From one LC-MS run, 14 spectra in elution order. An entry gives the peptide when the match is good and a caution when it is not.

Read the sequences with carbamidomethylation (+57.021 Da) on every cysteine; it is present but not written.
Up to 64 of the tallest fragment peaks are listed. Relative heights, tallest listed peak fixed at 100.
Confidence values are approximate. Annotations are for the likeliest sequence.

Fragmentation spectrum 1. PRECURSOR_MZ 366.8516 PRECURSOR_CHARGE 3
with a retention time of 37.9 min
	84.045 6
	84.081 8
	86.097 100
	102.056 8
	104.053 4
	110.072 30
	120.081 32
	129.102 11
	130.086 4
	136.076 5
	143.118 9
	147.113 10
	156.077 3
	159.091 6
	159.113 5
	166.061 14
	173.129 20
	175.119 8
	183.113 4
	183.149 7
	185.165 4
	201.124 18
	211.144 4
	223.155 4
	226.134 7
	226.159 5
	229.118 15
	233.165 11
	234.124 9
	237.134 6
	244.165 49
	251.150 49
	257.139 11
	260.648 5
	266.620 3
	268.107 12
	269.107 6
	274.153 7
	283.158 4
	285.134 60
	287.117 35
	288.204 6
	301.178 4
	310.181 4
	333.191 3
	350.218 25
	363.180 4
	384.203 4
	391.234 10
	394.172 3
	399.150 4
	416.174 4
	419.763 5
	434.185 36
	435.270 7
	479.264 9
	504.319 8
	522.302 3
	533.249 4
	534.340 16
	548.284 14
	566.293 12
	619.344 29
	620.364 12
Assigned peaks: 287.117 = y2 | 434.185 = y3 | 533.249 = y4 | 251.150 = b2 | 350.218 = b3 | 479.264 = b4 | 566.293 = b5 | 269.107 = y2-H2O | 416.174 = y3-H2O | 548.284 = b5-H2O | 223.155 = a2 | 201.124 = int(VE-CO) | 229.118 = int(VE) | 237.134 = int(HV) | 257.139 = int(FH-CO) | 285.134 = int(FH) | 384.203 = int(VFH) | 84.045 = E-H2O immonium | 86.097 = L/I immonium | 102.056 = E immonium | 104.053 = M immonium | 110.072 = H immonium | 120.081 = F immonium
Hits:
1. LHVESVFHM [0.99]

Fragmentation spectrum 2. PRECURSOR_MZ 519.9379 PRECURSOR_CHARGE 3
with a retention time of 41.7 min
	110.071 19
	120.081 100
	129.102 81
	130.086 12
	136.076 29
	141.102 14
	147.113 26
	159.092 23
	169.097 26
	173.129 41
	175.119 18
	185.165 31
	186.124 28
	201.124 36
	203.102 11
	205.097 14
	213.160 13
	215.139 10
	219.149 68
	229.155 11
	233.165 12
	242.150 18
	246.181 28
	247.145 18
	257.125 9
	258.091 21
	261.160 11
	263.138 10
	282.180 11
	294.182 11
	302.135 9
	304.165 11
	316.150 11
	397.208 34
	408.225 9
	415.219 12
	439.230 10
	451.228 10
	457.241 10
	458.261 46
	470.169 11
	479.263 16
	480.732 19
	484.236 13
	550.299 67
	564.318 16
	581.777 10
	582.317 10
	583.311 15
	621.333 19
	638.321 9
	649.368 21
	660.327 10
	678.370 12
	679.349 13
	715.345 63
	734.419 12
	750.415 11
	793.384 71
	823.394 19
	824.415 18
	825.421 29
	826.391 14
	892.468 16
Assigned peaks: 147.113 = y1 | 246.181 = y2 | 458.261 = y4 | 715.345 = y6 | 621.333 = y11^2 | 201.124 = b2 | 316.150 = b3 | 415.219 = b4 | 129.102 = y1-H2O | 130.086 = y1-NH3 | 229.155 = y2-NH3 | 397.208 = b4-H2O | 583.311 = b6-H2O | 173.129 = a2 | 302.135 = int(SDV) | 470.169 = int(PCPD)
Hits:
1. LSDVVSIQPCPDVK selected as M+1 [0.99]

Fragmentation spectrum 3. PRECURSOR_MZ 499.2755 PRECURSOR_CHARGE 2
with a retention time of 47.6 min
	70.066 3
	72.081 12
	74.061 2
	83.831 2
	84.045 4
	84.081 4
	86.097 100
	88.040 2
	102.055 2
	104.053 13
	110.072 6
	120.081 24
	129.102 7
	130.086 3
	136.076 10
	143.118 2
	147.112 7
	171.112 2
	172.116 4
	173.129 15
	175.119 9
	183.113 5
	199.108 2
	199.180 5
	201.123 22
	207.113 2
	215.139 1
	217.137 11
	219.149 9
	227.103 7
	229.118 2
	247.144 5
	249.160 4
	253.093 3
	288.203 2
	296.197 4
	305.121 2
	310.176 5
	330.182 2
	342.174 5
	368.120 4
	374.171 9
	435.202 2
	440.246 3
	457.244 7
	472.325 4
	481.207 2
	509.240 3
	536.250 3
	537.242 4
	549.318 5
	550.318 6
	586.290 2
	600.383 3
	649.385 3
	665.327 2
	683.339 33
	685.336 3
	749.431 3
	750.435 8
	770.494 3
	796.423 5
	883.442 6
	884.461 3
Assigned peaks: 147.112 = y1 | 310.176 = y2 | 457.244 = y3 | 586.290 = y4 | 683.339 = y5 | 342.174 = y5^2 | 796.423 = y6 | 201.123 = b2 | 129.102 = y1-H2O | 130.086 = y1-NH3 | 665.327 = y5-H2O | 183.113 = b2-H2O | 296.197 = b3-H2O | 173.129 = a2 | 199.108 = int(PE-CO) | 227.103 = int(PE) | 374.171 = int(PEF) | 70.066 = P immonium | 84.045 = E-H2O immonium | 84.081 = K-NH3 immonium | 86.097 = L/I immonium | 102.055 = E immonium | 120.081 = F immonium | 136.076 = Y immonium
Hits:
1. ISIPEFYK selected as M+1 [0.99]

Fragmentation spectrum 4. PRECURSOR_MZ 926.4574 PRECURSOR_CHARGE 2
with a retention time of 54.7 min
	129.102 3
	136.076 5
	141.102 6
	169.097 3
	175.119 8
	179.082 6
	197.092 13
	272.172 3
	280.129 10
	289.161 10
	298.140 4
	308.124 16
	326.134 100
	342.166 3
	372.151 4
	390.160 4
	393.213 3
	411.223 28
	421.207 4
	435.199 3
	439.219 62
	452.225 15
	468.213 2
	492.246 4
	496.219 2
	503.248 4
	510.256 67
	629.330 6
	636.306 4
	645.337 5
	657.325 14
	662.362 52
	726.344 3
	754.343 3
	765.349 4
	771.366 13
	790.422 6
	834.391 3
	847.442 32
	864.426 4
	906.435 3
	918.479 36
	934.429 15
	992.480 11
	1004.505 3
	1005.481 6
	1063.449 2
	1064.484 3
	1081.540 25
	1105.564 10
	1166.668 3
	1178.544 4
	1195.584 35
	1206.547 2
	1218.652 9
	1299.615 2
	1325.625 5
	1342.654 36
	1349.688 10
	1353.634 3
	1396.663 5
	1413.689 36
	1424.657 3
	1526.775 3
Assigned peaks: 175.119 = y1 | 272.172 = y2 | 636.306 = y5 | 765.349 = y6 | 864.426 = y7 | 992.480 = y8 | 1105.564 = y9 | 1218.652 = y10 | 1349.688 = y11 | 390.160 = b4 | 503.248 = b5 | 372.151 = b4-H2O | 136.076 = Y immonium
Hits:
1. STSNIMLIQVEYNSPR [0.65]

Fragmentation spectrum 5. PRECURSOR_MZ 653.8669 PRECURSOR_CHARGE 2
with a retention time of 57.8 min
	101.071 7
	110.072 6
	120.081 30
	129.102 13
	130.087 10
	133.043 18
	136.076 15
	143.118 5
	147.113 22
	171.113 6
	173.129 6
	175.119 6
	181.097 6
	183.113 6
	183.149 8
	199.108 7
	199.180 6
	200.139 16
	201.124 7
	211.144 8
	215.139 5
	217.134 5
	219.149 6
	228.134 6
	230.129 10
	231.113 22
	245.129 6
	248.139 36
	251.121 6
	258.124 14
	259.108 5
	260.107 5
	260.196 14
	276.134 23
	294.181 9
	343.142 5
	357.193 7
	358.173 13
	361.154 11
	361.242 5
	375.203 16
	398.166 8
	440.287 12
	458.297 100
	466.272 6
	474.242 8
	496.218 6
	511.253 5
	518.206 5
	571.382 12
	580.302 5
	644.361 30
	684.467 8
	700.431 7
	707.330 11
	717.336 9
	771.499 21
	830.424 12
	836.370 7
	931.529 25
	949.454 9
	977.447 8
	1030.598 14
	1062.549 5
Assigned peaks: 147.113 = y1 | 260.196 = y2 | 361.242 = y3 | 458.297 = y4 | 571.382 = y5 | 684.467 = y6 | 771.499 = y7 | 931.529 = y8 | 466.272 = y8^2 | 1030.598 = y9 | 276.134 = b2 | 375.203 = b3 | 129.102 = y1-H2O | 130.087 = y1-NH3 | 440.287 = y4-H2O | 258.124 = b2-H2O | 259.108 = b2-NH3 | 357.193 = b3-H2O | 358.173 = b3-NH3 | 518.206 = b4-NH3 | 717.336 = b6-H2O | 830.424 = b7-H2O | 101.071 = a1 | 248.139 = a2 | 644.361 = parent-H2O^2 | 171.113 = int(PT-CO) | 173.129 = int(SL-CO) | 181.097 = int(PT-H2O) | 183.113 = int(SL-H2O) | 183.149 = int(IP-CO) | 199.108 = int(PT) | 201.124 = int(SL) | 211.144 = int(IP) | 215.139 = int(TI) | 260.107 = int(VC) | 343.142 = int(CSL-H2O) | 361.154 = int(CSL) | 474.242 = int(CSLI) | 120.081 = F immonium | 133.043 = C(cam) immonium
Hits:
1. QFVCSLIPTIK selected as M+1 [0.99]

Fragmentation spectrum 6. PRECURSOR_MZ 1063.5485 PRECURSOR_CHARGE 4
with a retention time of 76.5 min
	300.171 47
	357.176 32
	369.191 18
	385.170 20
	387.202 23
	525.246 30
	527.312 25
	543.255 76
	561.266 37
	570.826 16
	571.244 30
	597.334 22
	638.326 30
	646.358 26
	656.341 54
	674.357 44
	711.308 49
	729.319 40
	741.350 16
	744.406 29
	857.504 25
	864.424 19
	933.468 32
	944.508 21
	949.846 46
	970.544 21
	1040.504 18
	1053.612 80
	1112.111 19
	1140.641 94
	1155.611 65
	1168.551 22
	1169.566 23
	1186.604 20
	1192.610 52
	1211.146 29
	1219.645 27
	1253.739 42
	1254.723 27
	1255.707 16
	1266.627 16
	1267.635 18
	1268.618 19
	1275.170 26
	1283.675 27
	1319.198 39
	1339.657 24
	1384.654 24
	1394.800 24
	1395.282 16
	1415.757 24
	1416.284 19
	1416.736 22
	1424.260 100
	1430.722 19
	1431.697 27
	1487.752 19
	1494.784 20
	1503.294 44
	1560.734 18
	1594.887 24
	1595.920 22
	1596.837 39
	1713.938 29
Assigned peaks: 597.334 = y5 | 744.406 = y6 | 1053.612 = y9 | 527.312 = y9^2 | 1140.641 = y10 | 570.826 = y10^2 | 1253.739 = y11 | 1594.887 = y14 | 1112.111 = y20^2 | 1155.611 = y21^2 | 1219.645 = y22^2 | 1283.675 = y23^2 | 1319.198 = y24^2 | 1424.260 = y26^2 | 949.846 = y26^3 | 1503.294 = y28^2 | 1192.610 = y33^3 | 300.171 = b2 | 387.202 = b3 | 561.266 = b5 | 674.357 = b6 | 1211.146 = y22-NH3^2 | 1275.170 = y23-NH3^2 | 1415.757 = y26-NH3^2 | 1494.784 = y28-NH3^2 | 369.191 = b3-H2O | 543.255 = b5-H2O | 656.341 = b6-H2O | 1040.504 = b10-H2O | 1384.654 = b13-H2O | 646.358 = a6 | 385.170 = int(PESA)
Hits:
1. WISSSIPESAWGTPLAQQSSAAYHVNNLLSPVLFHEALK selected as M+2 [0.90]

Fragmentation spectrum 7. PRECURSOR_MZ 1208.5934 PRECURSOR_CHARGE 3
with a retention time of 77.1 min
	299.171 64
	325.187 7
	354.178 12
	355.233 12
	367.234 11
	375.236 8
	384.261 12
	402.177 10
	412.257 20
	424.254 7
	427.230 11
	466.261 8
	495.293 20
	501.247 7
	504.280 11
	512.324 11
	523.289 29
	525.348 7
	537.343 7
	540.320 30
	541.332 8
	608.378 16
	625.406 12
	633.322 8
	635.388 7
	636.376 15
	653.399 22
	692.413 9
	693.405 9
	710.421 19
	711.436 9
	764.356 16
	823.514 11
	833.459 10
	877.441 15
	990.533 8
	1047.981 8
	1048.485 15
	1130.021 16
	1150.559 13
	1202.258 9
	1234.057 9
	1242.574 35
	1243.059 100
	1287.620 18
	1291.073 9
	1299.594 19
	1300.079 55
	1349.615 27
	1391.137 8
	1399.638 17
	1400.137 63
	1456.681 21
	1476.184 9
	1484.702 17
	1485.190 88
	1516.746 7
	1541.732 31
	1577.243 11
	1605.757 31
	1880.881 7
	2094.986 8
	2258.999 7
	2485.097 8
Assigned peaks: 375.236 = y3 | 504.280 = y4 | 633.322 = y5 | 764.356 = y6 | 877.441 = y7 | 990.533 = y8 | 1150.559 = y9 | 1287.620 = y10 | 1047.981 = y19^2 | 1242.574 = y22^2 | 1300.079 = y23^2 | 1349.615 = y24^2 | 1400.137 = y25^2 | 1456.681 = y26^2 | 1485.190 = y27^2 | 1541.732 = y28^2 | 1577.243 = y29^2 | 1605.757 = y30^2 | 299.171 = b3 | 412.257 = b4 | 540.320 = b6 | 653.399 = b7 | 710.421 = b8 | 1234.057 = y22-NH3^2 | 1291.073 = y23-H2O^2 | 1391.137 = y25-H2O^2 | 1476.184 = y27-H2O^2 | 523.289 = b6-NH3 | 635.388 = b7-H2O | 636.376 = b7-NH3 | 692.413 = b8-H2O | 384.261 = a4 | 512.324 = a6 | 625.406 = a7 | 1202.258 = parent-NH3^3 | 355.233 = int(LGAL) | 1048.485 = y19^2 isotope
Hits:
1. LGQLGALGITVN[Deamidated]PEYGGTGGSYLDHCIIMEELSR selected as M+2 [0.90]

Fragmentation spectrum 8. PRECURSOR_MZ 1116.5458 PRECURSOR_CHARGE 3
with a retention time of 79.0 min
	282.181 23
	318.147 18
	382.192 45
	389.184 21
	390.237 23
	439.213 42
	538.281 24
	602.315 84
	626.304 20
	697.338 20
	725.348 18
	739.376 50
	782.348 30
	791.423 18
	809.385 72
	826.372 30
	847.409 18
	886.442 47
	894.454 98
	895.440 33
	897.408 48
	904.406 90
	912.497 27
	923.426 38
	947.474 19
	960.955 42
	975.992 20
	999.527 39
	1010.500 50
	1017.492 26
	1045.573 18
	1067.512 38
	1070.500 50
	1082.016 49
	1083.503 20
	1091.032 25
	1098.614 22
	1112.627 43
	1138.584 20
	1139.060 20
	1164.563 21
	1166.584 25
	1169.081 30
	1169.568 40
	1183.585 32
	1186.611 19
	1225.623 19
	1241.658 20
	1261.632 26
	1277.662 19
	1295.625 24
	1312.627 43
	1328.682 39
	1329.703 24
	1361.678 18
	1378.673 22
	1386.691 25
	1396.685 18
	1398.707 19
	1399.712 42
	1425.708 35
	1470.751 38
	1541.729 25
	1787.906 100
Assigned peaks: 809.385 = y6 | 923.426 = y7 | 1070.500 = y8 | 1183.585 = y9 | 1312.627 = y10 | 1425.708 = y11 | 382.192 = b3 | 439.213 = b4 | 538.281 = b5 | 904.406 = b16^2 | 960.955 = b17^2 | 1017.492 = b18^2 | 1082.016 = b19^2
Hits:
1. MIHGVIEQACHSTVEDILEIFNPCIYEK selected as M+2 [0.90]

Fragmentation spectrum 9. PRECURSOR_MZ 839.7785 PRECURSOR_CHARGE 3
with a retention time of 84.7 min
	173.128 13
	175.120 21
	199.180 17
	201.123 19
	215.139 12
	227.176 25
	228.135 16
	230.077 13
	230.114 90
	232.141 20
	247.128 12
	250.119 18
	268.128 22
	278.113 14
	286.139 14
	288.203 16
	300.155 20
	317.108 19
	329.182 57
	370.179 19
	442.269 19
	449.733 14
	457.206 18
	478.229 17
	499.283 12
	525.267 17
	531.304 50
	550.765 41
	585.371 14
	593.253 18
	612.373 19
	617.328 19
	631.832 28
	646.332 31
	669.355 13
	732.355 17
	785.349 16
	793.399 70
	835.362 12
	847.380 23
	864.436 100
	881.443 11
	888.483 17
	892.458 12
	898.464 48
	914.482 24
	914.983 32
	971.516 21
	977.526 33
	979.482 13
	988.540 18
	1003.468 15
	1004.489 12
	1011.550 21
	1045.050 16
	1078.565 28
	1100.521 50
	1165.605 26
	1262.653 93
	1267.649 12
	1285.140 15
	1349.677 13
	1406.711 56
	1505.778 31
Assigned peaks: 175.120 = y1 | 232.141 = y2 | 531.304 = y4 | 646.332 = y5 | 793.399 = y6 | 864.436 = y7 | 977.526 = y8 | 1078.565 = y9 | 1165.605 = y10 | 1262.653 = y11 | 631.832 = y11^2 | 1349.677 = y12 | 1406.711 = y13 | 1505.778 = y14 | 230.114 = b2 | 329.182 = b3 | 442.269 = b4 | 499.283 = b5 | 612.373 = b6 | 898.464 = b9 | 1011.550 = b10 | 881.443 = b9-NH3 | 215.139 = int(TI) | 228.135 = int(QV) | 230.077 = int(DN) | 286.139 = int(GID) | 617.328 = int(PSTIAF)
Hits:
1. TQVLGIDNGIVGSPSTIAFDWLGR selected as M+1 [0.99]

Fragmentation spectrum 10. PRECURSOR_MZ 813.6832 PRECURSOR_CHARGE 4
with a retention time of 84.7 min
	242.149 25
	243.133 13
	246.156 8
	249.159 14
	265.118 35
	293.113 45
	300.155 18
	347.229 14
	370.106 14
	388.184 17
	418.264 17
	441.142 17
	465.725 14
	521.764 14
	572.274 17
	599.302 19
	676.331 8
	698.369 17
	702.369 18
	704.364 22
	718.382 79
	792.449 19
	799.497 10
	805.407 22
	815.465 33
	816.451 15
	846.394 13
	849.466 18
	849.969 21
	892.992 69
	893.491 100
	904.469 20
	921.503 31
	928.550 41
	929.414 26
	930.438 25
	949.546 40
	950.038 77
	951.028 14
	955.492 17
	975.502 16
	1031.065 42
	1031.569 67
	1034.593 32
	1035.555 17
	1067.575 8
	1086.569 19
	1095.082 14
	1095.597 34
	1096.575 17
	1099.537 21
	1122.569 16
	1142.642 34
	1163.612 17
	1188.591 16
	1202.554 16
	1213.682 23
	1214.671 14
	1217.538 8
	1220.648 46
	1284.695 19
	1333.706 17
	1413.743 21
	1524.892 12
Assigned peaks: 718.382 = y6 | 849.466 = y14^2 | 892.992 = y15^2 | 949.546 = y16^2 | 1031.065 = y17^2 | 1095.082 = y18^2 | 846.394 = b8 | 1188.591 = b11 | 1086.569 = y18-NH3^2 | 1142.642 = y19-H2O^2 | 930.438 = b9-NH3 | 572.274 = int(PMTLE) | 849.969 = y14^2 isotope | 893.491 = y15^2 isotope | 1031.569 = y17^2 isotope
Hits:
1. MGLQDTSLTLQYLSCLRPNIIIPMTLEK selected as M+3 [0.85]

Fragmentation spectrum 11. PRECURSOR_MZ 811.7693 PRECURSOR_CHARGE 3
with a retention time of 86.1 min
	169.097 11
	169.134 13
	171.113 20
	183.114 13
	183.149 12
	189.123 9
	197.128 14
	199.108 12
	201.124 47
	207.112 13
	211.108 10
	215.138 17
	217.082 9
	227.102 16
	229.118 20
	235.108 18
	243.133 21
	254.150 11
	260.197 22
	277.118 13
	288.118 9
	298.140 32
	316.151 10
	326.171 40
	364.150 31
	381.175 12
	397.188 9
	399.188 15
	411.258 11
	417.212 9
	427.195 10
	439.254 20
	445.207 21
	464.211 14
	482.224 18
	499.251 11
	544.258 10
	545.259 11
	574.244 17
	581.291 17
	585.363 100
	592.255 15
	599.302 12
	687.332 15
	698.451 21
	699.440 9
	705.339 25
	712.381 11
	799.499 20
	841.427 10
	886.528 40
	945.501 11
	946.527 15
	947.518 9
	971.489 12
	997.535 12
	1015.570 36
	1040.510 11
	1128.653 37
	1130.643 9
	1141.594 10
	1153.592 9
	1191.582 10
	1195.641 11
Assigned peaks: 260.197 = y2 | 585.363 = y5 | 698.451 = y6 | 799.499 = y7 | 886.528 = y8 | 1015.570 = y9 | 1128.653 = y10 | 229.118 = b2 | 316.151 = b3 | 592.255 = b5 | 705.339 = b6 | 211.108 = b2-H2O | 298.140 = b3-H2O | 445.207 = b4-H2O | 574.244 = b5-H2O | 687.332 = b6-H2O | 201.124 = a2 | 197.128 = int(TL-H2O) | 199.108 = int(PE-CO) | 207.112 = int(SF-CO) | 215.138 = int(TL) | 217.082 = int(ES) | 227.102 = int(PE) | 235.108 = int(SF) | 243.133 = int(EI) | 277.118 = int(FE) | 326.171 = int(PLD) | 364.150 = int(SFE) | 399.188 = int(PEAT) | 439.254 = int(LPLD) | 599.302 = int(PEATTV)
Hits:
1. EVSFEIPEATTVIESTLPLDIK selected as M+2 [0.99]

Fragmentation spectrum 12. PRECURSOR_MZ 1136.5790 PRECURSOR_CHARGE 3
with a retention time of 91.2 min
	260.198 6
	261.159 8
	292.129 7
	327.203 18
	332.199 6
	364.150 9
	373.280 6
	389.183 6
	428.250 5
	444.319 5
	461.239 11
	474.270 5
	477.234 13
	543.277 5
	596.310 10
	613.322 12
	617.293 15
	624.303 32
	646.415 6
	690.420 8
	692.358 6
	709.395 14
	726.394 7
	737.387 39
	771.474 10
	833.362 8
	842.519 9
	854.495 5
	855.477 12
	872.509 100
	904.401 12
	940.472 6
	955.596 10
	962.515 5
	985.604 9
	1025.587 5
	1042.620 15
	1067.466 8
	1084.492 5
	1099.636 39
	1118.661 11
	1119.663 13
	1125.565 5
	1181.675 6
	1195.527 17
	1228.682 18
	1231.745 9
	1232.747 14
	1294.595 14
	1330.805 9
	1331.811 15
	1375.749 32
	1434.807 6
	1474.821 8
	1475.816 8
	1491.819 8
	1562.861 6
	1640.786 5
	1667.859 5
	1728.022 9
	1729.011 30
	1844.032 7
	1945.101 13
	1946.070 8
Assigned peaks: 260.198 = y2 | 373.280 = y3 | 444.319 = y4 | 646.415 = y6 | 872.509 = y8 | 985.604 = y9 | 1042.620 = y10 | 1099.636 = y11 | 1228.682 = y12 | 1375.749 = y13 | 1474.821 = y14 | 261.159 = b2 | 332.199 = b3 | 461.239 = b4 | 624.303 = b5 | 737.387 = b6 | 1125.565 = b9 | 1640.786 = b14 | 854.495 = y8-H2O | 855.477 = y8-NH3 | 428.250 = y8-NH3^2 | 1025.587 = y10-NH3 | 596.310 = a5 | 709.395 = a6 | 292.129 = int(QY) | 364.150 = int(AEY) | 389.183 = int(PQY) | 477.234 = int(LAEY) | 613.322 = int(PETTAL) | 617.293 = int(PQYLD) | 1475.816 = y14 isotope
Hits:
1. FLAEYIPQYLDSEAYQVFEGGIPETTALLK selected as M+2 [0.98]

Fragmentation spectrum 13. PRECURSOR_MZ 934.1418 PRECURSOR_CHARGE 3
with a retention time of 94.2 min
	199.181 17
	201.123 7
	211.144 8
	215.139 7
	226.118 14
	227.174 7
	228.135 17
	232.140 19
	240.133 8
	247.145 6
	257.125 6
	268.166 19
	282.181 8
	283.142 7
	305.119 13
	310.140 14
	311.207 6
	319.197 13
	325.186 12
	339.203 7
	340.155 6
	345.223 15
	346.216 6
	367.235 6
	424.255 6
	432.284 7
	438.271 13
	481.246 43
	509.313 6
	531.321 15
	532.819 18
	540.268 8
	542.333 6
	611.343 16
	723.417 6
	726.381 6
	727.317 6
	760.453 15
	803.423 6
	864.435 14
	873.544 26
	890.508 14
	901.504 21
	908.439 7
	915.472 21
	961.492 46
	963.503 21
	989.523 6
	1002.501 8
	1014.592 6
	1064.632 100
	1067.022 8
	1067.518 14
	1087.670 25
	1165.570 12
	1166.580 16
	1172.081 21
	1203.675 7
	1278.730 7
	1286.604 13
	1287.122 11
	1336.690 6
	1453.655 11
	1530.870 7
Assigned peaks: 232.140 = y2 | 345.223 = y3 | 531.321 = y5 | 901.504 = y8 | 1014.592 = y9
Hits:
1. EGLEDPLDDLGM[Oxidation]VQQQLEQLSVIGR selected as M+2 [0.55]

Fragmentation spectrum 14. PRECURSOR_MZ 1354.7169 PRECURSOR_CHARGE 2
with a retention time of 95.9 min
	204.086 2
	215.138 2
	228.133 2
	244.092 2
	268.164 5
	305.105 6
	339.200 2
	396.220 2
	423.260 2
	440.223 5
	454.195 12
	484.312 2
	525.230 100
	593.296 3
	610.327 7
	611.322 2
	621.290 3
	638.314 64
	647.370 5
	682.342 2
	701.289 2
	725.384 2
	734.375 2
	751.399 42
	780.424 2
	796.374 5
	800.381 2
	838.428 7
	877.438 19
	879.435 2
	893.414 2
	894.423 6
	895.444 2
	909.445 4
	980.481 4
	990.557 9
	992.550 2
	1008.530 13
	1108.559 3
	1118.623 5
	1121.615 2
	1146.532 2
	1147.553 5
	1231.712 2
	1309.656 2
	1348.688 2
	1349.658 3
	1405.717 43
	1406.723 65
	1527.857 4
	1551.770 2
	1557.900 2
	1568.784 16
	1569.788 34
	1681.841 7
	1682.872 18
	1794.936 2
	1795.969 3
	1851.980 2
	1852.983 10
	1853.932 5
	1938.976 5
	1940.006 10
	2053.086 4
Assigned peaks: 423.260 = y3 | 796.374 = y6 | 909.445 = y7 | 980.481 = y8 | 1108.559 = y9 | 1405.717 = y12 | 1568.784 = y13 | 1681.841 = y14 | 1794.936 = y15 | 1851.980 = y16 | 1938.976 = y17 | 1118.623 = y20^2 | 228.133 = b2 | 1551.770 = y13-NH3 | 454.195 = b4-NH3 | 525.230 = b5-NH3 | 638.314 = b6-NH3 | 751.399 = b7-NH3 | 838.428 = b8-NH3 | 895.444 = b9-NH3 | 1008.530 = b10-NH3 | 1121.615 = b11-NH3 | 244.092 = int(EN) | 1406.723 = y12 isotope | 1569.788 = y13 isotope | 1852.983 = y16 isotope
Hits:
1. QVENALLSGLLYPSLQALDEEYLK selected as M+2 [0.85]
2. QVEN[Deamidated]ALLSGLLYPSLQALDEEYLK selected as M+1 [0.10]

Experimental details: Origin (species): Psylliodes chrysocephalus. Sample details: material: whole body, adult females (pool of 4). Proteins were cut into peptides with trypsin. The peptide ions were fragmented by HCD; the mass spectrometer was Q Exactive.